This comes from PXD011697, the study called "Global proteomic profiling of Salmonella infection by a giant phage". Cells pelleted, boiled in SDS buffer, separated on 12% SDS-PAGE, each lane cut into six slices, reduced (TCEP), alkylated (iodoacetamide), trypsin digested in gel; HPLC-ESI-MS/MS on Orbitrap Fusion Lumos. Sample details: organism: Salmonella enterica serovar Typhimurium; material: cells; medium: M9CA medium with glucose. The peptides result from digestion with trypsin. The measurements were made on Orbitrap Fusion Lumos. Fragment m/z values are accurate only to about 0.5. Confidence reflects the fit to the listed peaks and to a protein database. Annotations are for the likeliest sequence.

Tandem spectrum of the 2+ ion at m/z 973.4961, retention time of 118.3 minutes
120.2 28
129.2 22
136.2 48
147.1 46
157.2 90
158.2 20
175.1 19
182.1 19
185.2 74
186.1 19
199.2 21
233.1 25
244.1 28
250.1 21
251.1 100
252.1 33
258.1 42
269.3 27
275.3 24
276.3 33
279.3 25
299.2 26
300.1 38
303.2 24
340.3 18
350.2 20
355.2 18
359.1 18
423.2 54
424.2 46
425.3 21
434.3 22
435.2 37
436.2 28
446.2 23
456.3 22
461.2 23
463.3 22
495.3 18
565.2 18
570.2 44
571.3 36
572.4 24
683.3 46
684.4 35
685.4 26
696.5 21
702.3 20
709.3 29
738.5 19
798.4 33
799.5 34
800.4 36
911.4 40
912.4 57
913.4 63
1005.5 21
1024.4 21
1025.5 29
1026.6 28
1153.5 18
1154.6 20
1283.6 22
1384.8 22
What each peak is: y1 at 147.1 | y2 at 276.3 | y3 at 423.2 | y4 at 570.2 | y5 at 683.3 | y6 at 798.4 | y7 at 911.4 | y8 at 1024.4 | b2 at 185.2 | b3 at 300.1 | b4 at 463.3 | y2-H2O at 258.1 | b4-NH3 at 446.2 | a2 at 157.2 | a4 at 435.2 | Imm-F at 120.2 | Imm-Y at 136.2
Ranking:
#1 ALN[Deamidated]YTTEQILDLFFEK, probability 90%
Theoretical neutral mass: 1944.9721 Da | Precursor mass error: +2.9 ppm | Share of listed intensity explained: 36% | Neutral mass: 1944.978 Da | Stretches of unproven order: A1-L2, T5-Q8